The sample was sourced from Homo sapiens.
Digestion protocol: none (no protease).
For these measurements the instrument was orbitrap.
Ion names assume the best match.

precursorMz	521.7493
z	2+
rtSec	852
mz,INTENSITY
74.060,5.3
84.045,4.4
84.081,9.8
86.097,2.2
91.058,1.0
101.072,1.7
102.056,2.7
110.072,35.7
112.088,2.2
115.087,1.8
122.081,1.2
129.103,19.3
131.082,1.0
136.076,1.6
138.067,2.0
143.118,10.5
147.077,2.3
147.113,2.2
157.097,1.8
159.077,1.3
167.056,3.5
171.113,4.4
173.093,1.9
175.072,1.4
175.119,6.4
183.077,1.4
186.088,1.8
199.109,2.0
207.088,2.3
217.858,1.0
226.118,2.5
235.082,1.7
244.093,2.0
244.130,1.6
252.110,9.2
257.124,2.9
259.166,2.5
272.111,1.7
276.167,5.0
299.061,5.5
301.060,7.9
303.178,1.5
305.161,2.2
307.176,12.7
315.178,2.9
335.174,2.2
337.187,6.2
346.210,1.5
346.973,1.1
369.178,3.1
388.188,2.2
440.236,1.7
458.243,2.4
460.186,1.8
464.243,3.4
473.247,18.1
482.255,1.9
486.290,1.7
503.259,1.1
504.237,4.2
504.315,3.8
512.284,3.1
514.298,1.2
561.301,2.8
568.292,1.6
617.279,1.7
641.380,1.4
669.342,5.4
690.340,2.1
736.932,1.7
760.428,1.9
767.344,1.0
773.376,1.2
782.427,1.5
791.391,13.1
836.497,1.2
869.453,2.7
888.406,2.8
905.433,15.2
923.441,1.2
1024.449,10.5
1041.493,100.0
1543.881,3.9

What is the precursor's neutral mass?
1041.484 Da, which is the difference m/z − 1.00728 multiplied by 2.

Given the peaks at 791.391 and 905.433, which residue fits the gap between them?
The separation is 114.042, consistent with asparagine (N) at residue mass 114.043.

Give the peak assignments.
175.119 y1, 276.167 y2, 561.301 y5, 690.340 y6, 791.391 y7, 905.433 y8, 252.110 b2, 388.188 y3-NH3, 773.376 y7-H2O, 888.406 y8-NH3, 235.082 b2-NH3, 74.060 immonium T, 84.045 immonium E-H2O, 102.056 immonium E, 110.072 immonium H, 112.088 immonium R-NH3

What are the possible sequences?
HNTEVGETR - 99%

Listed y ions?
y1, y2, y5, y6, y7 and y8.

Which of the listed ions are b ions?
b2.

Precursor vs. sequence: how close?
Expected m/z 521.7492; deviation +0.1 ppm.